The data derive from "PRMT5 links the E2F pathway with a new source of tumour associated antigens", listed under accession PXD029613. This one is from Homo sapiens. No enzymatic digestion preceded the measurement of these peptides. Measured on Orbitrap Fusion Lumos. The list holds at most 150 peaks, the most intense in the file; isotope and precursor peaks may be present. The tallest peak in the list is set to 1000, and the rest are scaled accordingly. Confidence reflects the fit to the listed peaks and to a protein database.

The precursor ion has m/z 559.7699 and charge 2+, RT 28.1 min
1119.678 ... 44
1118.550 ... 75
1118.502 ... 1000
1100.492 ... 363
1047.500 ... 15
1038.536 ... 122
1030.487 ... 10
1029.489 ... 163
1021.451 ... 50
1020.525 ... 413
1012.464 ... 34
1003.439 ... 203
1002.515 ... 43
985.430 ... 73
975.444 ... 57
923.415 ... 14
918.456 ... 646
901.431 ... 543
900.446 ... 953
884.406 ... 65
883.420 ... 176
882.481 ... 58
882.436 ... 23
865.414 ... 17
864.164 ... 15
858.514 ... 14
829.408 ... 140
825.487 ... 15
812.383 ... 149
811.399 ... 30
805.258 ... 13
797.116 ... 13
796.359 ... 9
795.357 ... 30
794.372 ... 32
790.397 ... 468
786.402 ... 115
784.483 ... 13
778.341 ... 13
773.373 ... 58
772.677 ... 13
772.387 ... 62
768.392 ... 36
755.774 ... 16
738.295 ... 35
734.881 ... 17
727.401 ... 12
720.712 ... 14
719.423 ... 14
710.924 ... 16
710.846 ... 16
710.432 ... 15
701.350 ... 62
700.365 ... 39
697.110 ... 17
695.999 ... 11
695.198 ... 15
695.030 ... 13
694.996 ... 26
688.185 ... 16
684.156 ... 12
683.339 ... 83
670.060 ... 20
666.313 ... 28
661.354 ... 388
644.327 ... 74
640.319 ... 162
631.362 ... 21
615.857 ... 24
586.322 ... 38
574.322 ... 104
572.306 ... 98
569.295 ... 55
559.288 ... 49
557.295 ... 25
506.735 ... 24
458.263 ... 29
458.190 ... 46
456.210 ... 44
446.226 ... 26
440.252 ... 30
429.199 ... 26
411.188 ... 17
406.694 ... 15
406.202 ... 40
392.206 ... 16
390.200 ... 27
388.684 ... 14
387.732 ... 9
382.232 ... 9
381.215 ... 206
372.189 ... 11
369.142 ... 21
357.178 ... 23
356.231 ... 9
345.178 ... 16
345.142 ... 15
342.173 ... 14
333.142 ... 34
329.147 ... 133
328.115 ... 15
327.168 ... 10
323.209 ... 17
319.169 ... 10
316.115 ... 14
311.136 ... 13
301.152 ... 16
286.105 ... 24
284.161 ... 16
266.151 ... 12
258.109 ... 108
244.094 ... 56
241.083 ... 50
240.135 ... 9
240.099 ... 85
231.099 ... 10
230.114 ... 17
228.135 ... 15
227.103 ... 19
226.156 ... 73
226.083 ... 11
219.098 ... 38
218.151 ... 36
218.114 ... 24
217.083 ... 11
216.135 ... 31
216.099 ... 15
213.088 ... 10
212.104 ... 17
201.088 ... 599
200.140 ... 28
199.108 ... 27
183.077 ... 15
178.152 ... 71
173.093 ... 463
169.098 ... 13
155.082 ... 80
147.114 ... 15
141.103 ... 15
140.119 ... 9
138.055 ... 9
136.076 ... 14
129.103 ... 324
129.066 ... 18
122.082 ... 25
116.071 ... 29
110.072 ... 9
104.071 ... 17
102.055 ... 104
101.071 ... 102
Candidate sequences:
- AEQESKLNEA, 99%
PTMs: none
Molecular formula: C45H75N13O20
Theoretical neutral mass: 1117.5251 Da
Intensity explained: 52%
Bonds covered: 9 of 9
From protein: A-kinase anchor protein 9 (AKAP9, Q99996)
Protein positions: 552-561
Neutral mass: 1117.525 Da
Stretches of unproven order: none
Fragment annotation:
y2 +EA: 219.10
y3 +N: 333.14
y4 +L: 446.23
y5 +K: 574.32
y6 +S: 661.35
y7 +E: 790.40
y8 +Q: 918.46
y9 +E: 1047.50
b2 +AE: 201.09
b3 +Q: 329.15
b4 +E: 458.19
b7 +SKL: 786.40
b8 +N: 900.45
b9 +E: 1029.49
y3-NH3: 316.12
y4-NH3: 429.20
y5-NH3: 557.30
y6-NH3: 644.33
y7-H2O: 772.39
y7-NH3: 773.37
y8-NH3: 901.43
b2-H2O: 183.08
b3-H2O: 311.14
b7-H2O: 768.39
b8-H2O: 882.44
b8-NH3: 883.42
b9-NH3: 1012.46
b9-NH3²⁺: 506.74
a2: 173.09
a3: 301.15
internal LN-CO: 200.14
internal NE-CO: 216.10
internal SK: 216.14
internal ES: 217.08
internal NE-H2O: 226.08
internal LN: 228.14
internal EQ-CO: 230.11
internal EQ-H2O: 240.10
internal NE: 244.09
internal EQ: 258.11
internal ESK-H2O: 327.17
internal QES: 345.14
internal ESK: 345.18
internal KLN: 356.23
internal LNE: 357.18
internal ESKL: 458.26
imm. Q: 101.07
imm. E: 102.06
b9 M+1: 1030.49